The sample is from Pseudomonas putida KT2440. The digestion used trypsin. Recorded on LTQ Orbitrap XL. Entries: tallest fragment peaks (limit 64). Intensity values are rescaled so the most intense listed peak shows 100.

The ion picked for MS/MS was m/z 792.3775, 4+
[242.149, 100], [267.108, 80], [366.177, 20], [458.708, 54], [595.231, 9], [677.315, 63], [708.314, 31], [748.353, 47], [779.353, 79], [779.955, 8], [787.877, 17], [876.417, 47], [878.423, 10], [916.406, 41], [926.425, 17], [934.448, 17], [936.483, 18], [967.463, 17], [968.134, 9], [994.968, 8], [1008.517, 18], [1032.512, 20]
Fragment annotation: y4 = 595.231, y5 = 708.314, y6 = 779.353, y7 = 916.406, y7++ = 458.708, y16++ = 926.425, y25+++ = 934.448, y26+++ = 967.463, b2 = 267.108, b3 = 366.177, b9 = 936.483, p-H2O++++ = 787.877
Candidates, best first:
- HEVVATLADIEHSLFDEGSTVHALMC[Carbamidomethyl]ER, very likely, 90%
Molecular formula: C135H212N38O46S2
Cleavages seen: 8 of 27
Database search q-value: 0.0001
From protein: Acetyltransferase, GNAT family (PP_3406, Q88HF3)
Protein positions: 31-58
Species: Pseudomonas putida